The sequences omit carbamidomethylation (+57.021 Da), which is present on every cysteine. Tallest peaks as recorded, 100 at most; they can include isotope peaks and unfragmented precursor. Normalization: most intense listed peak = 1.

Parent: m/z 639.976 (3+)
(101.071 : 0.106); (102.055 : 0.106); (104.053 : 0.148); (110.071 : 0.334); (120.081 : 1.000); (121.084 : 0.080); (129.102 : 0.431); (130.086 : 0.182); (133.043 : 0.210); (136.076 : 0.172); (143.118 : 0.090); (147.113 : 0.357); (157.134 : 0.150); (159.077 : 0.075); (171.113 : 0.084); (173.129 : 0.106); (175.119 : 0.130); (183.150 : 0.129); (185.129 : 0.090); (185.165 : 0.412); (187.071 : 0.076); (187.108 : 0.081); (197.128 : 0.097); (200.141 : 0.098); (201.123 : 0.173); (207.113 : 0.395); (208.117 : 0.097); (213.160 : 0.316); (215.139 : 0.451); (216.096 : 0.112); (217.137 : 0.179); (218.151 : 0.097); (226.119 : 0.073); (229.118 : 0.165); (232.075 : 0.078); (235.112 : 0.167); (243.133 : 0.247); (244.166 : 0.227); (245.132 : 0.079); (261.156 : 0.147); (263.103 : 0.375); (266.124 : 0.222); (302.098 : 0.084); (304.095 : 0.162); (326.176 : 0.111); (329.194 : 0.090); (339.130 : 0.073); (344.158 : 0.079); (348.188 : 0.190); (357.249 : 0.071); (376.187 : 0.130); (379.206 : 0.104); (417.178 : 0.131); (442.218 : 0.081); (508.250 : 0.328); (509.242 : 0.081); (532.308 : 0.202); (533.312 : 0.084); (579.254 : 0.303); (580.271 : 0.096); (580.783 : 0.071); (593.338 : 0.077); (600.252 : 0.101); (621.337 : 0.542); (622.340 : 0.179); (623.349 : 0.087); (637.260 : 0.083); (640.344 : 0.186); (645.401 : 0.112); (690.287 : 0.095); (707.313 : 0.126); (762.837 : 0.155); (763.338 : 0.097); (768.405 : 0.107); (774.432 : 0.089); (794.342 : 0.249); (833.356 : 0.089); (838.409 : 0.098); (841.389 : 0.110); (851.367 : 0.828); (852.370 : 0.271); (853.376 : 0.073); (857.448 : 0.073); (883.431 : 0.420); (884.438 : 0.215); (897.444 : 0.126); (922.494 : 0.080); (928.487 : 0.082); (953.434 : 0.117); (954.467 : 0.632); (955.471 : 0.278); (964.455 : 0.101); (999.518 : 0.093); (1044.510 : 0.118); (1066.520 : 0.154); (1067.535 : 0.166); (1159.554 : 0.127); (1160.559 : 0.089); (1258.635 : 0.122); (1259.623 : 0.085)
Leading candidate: HQLEIFDALGSQACSNK
Certainty: firm, 99%
Lower-ranked matches: -
Calculated monoisotopic mass: 1916.9051 Da | Matched intensity: 61% | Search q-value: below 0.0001 | Precursor neutral mass: 1916.906 Da | Order not fixed by the main ion series: H1-Q2, A13-C14
Annotated peaks: imm Q 101.071, imm E 102.055, imm H 110.071, imm F 120.081, imm F M+1 121.084, y(1)-H2O 129.102, y(1)-NH3 130.086, imm C(cam) 133.043, int. LG-CO 143.118, y(1) 147.113, int. AL-CO 157.134, int. DA-CO 159.077, int. LG 171.113, int. AL 185.129, int. DA 187.071, int. LE-CO 215.139, int. SQ 216.096, int. AC 232.075, int. LE 243.133, y(2) 261.156, int. FD 263.103, b(2) 266.124, int. GSQA 344.158, y(3) 348.188, b(6)-NH3 2+ 376.187, b(3) 379.206, y(8)-H2O 2+ 417.178, b(7) 2+ 442.218, b(4) 508.250, y(10)-H2O 2+ 509.242, y(5) 579.254, a(5) 593.338, b(5) 621.337, b(5) M+1 622.340, b(5) M+2 623.349, y(6)-NH3 690.287, y(6) 707.313, b(6) 768.405, y(7) 794.342, y(8)-H2O 833.356, y(8) 851.367, y(8) M+1 852.370, y(8) M+2 853.376, b(7) 883.431, b(7) M+1 884.438, b(8) 954.467, b(8) M+1 955.471, y(9) 964.455

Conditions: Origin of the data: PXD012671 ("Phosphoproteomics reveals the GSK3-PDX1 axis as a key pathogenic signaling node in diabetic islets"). Species in the dataset: Homo sapiens and Mus musculus. SDC lysis, single-step reduction/alkylation, tryptic digestion (iST); phosphopeptides enriched with TiO2 (EasyPhos); single-run LC-MS/MS without prefractionation on Q Exactive. Experimental condition: material: pancreatic islets. Enzyme used for proteolysis: trypsin. Data were collected with HCD fragmentation on Q Exactive.